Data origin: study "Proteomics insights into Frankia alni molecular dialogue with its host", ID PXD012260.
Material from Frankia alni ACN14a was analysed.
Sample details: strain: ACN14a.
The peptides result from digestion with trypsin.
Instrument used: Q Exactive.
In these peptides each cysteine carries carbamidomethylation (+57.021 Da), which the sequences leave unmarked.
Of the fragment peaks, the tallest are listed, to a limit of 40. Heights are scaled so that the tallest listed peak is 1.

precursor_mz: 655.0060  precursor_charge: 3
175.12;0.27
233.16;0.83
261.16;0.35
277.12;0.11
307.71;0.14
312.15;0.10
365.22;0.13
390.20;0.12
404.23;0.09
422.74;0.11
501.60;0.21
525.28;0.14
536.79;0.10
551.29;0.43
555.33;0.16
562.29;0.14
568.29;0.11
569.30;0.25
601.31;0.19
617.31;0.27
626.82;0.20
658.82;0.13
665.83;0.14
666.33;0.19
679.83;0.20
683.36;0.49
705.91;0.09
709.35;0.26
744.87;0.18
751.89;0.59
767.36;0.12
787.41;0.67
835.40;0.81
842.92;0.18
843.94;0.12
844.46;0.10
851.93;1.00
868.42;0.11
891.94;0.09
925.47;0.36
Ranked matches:
1. LFEAHLDRLTTDFTAGR, 0.99
Calculated monoisotopic mass: 1961.9959 Da
Error: +0.1 ppm
Explained intensity: 67%
Backbone bonds with an ion: 13 of 16
Species: Frankia alni
Residues whose order the peaks leave open: R8-L9, T14-G16
Fragment ions:
175.12;0.27 [y1]
233.16;0.83 [a2]
261.16;0.35 [b2]
277.12;0.11 [int FE]
307.71;0.14 [unassigned]
312.15;0.10 [unassigned]
365.22;0.13 [unassigned]
390.20;0.12 [b3]
404.23;0.09 [y4]
422.74;0.11 [unassigned]
501.60;0.21 [unassigned]
525.28;0.14 [y14^3]
536.79;0.10 [unassigned]
551.29;0.43 [y5]
555.33;0.16 [unassigned]
562.29;0.14 [unassigned]
568.29;0.11 [y15^3]
569.30;0.25 [y10^2]
601.31;0.19 [unassigned]
617.31;0.27 [y16^3]
626.82;0.20 [y11^2]
658.82;0.13 [unassigned]
665.83;0.14 [unassigned]
666.33;0.19 [y6]
679.83;0.20 [unassigned]
683.36;0.49 [y12^2]
705.91;0.09 [unassigned]
709.35;0.26 [unassigned]
744.87;0.18 [unassigned]
751.89;0.59 [y13^2]
767.36;0.12 [y7]
787.41;0.67 [y14^2]
835.40;0.81 [unassigned]
842.92;0.18 [y15-18^2]
843.94;0.12 [unassigned]
844.46;0.10 [unassigned]
851.93;1.00 [y15^2]
868.42;0.11 [y8]
891.94;0.09 [unassigned]
925.47;0.36 [y16^2]